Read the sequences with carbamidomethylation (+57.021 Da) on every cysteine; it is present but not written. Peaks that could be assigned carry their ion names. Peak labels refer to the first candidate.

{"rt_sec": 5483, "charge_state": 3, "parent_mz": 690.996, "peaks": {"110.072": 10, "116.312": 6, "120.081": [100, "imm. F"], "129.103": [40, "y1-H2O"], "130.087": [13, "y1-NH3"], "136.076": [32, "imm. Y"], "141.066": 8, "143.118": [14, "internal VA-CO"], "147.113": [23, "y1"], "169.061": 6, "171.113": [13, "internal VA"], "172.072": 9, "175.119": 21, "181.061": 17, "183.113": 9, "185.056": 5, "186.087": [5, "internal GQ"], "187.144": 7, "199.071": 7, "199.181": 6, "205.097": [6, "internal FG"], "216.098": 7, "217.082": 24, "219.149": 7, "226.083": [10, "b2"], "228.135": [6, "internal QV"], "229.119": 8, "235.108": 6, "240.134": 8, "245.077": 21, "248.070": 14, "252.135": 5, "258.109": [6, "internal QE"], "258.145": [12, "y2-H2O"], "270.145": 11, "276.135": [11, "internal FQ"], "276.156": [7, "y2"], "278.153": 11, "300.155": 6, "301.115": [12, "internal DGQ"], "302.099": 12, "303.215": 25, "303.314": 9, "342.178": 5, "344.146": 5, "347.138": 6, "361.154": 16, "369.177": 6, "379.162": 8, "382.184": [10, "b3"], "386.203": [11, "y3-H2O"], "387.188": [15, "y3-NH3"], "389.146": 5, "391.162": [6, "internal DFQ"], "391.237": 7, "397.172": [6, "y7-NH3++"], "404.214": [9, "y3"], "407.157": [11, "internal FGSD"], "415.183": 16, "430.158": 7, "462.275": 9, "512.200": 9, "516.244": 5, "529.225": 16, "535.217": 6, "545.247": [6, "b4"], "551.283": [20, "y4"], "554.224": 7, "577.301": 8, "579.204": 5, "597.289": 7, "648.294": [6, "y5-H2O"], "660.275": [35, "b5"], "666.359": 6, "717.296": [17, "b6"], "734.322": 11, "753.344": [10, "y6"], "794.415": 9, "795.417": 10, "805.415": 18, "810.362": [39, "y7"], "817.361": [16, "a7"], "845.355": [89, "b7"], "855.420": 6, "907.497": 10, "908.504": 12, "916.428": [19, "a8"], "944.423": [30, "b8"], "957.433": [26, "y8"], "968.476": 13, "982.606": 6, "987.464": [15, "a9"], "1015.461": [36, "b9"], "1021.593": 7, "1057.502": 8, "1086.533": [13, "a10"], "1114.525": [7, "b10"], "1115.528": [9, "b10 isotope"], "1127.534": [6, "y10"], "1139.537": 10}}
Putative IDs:
  [Gln->pyro-Glu]-QNRYDGQVAVFGSDFQEK (0.90)
Modifications: cyclisation to pyroglutamate on the N-terminus; Molecular formula: C91H131N25O31; Calculated monoisotopic mass: 2069.9443 Da; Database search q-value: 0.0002; From protein: Ubiquitin-like modifier-activating enzyme 1 (Uba1, Q02053); Protein positions: 448-465; Residues the ladder does not order: Q1-N2, S13-D14
Probably co-isolated: SCLLLQFTDKR, 2+, precursor 690.87. Ions: 175.119 [y1], 248.070 [b2], 303.215 [y2], 361.154 [b3], 666.359 [y5], 794.415 [y6], 907.497 [y7]

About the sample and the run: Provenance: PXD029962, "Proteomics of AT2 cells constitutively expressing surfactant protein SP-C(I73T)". The sample comes from Mus musculus. Conditions of this sample: strain: C57BL/6J; material: isolated lung alveolar type 2 cells; genotype: Sftpc I73T knock-in (I73T/CreERT). Protease for the digest: trypsin. Instrument = Q Exactive HF; fragmentation = HCD.